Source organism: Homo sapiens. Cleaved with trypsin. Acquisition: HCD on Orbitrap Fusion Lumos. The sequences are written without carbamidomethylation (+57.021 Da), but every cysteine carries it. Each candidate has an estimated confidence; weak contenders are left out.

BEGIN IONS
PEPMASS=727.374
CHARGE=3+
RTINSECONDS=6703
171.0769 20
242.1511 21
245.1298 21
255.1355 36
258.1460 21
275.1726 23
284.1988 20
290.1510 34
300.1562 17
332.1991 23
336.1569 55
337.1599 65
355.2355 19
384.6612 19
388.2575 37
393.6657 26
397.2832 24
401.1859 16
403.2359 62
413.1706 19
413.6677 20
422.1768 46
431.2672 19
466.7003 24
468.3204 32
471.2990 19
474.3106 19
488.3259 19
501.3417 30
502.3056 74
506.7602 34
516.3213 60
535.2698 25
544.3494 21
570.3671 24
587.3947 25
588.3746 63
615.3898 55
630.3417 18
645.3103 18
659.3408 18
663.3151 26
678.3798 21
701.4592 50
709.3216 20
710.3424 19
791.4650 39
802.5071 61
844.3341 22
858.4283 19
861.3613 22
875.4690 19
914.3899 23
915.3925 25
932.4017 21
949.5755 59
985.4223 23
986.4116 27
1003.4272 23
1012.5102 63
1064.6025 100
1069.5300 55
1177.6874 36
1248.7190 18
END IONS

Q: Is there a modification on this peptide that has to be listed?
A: Yes, this peptide carries deamidation on N13.

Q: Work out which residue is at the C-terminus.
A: That is lysine (K).

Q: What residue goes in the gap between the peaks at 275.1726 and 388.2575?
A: The residue matching the gap of 113.0849 is leucine or isoleucine (L/I), residue mass 113.0841.

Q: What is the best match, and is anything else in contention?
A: QMGGNTNTGAALN(+0.98)FTLSLLQK
ID confidence: 99%
Alternatives: n/a

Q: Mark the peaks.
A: y9 = 1064.60, y5 = 588.37, y7 = 802.51, y8 = 949.58, y6 = 701.46, y3 = 388.26, y10 = 1177.69, y4 = 501.34, b11-NH3 = 986.41, b10-H2O isotope = 915.39, y5-H2O = 570.37, b10-H2O = 914.39, b11-H2O = 985.42, y2 = 275.17, b11 = 1003.43, b9 = 861.36, b9-NH3 = 844.33, y2-NH3 = 258.15, b10 = 932.40, LLQ internal = 355.24, y11 = 1248.72, ALN(+0.98) internal = 300.16